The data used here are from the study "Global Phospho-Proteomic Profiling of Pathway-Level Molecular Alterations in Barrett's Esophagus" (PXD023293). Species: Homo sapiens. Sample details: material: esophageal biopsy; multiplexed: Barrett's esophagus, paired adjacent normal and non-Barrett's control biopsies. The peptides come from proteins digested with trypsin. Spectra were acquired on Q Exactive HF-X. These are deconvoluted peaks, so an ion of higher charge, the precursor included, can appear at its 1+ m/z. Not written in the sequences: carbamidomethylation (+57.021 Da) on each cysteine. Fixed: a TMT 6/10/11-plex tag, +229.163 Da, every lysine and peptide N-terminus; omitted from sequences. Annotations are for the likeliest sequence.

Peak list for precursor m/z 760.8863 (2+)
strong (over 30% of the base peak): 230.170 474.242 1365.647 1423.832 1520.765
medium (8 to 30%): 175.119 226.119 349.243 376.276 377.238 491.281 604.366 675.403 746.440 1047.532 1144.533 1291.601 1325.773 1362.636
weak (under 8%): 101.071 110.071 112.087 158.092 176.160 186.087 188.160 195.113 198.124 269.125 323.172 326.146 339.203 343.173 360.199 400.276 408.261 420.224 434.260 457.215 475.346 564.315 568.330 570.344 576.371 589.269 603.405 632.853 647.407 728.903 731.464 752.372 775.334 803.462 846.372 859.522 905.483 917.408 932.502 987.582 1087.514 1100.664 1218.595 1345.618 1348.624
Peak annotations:
- 175.119: y1
- 360.199: y3
- 474.242: y4
- 589.269: y5
- 775.334: y7
- 846.372: y8
- 917.408: y9
- 1087.514: y11
- 1144.533: y12
- 377.238: b1
- 434.260: b2
- 491.281: b3
- 604.366: b4
- 675.403: b5
- 746.440: b6
- 803.462: b7
- 932.502: b8
- 1047.532: b9
- 1218.595: b11
- 158.092: y1-NH3
- 343.173: y3-NH3
- 457.215: y4-NH3
- 349.243: a1
- 576.371: a4
- 647.407: a5
- 752.372: p-NH3^2
- 1520.765: p
- 101.071: imm Q
- 112.087: imm R-NH3
- 230.170: whole tag
Plausible peptides: {"FGGLAAGEDNGQR": "99%"}
Modified residues: only the fixed ones
Chemical formula: C61[13C]4H102N19[15N]O22
Mass error: -0.1 ppm
Explained intensity: 64%
Bonds covered: 12 of 12
From protein: Alkyldihydroxyacetonephosphate synthase, peroxisomal (AGPS, O00116)
Residues: 491-503
Protein's organism: Homo sapiens
Observed mass: 1519.758 Da
Order not shown by the fragments: none